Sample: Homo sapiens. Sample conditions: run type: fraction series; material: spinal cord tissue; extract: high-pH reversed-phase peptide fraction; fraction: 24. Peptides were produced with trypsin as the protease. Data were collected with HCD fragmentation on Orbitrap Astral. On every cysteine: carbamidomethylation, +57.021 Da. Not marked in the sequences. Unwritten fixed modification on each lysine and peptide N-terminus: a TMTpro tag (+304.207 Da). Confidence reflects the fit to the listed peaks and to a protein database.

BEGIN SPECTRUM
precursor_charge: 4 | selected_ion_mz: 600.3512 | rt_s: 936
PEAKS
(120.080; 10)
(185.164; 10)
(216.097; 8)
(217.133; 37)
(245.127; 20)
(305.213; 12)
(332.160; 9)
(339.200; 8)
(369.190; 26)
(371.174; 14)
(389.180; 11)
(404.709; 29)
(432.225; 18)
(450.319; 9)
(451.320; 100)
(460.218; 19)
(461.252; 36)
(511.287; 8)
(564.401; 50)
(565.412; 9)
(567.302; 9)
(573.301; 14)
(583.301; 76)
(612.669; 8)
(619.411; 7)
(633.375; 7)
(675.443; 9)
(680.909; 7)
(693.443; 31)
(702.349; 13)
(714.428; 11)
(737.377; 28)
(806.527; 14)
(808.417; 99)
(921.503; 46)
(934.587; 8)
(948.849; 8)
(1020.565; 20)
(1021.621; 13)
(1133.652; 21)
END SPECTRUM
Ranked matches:
1. YDPGALVIPFSGALELK (prob. 99%)
Chemical formula: C101[13C]14H182N20[15N]4O30 | Theoretical neutral mass: 2397.3805 Da | Precursor error: -2.0 ppm | Explained intensity: 76% | Protein: Obg-like ATPase 1 (OLA1, Q9NTK5) | Taxon: Homo sapiens | Order not shown by the fragments: Y1-D2, P3-G4, P9-F10, G12-A13
Assigned peaks:
m/z 451.320: y1
m/z 564.401: y2
m/z 693.443: y3
m/z 806.527: y4
m/z 934.587: y6
m/z 1021.621: y7
m/z 633.375: y9++
m/z 583.301: b2
m/z 737.377: b4
m/z 808.417: b5
m/z 921.503: b6
m/z 1020.565: b7
m/z 1133.652: b8
m/z 675.443: y3-H2O
m/z 680.909: y10-H2O++
m/z 216.097: internal SGA
m/z 217.133: internal PF-CO
m/z 245.127: internal PF
m/z 332.160: internal PFS
m/z 339.200: internal PGAL
m/z 389.180: internal PFSG
m/z 460.218: internal PFSGA
m/z 573.301: internal PFSGAL
m/z 120.080: imm. F
m/z 305.213: intact tag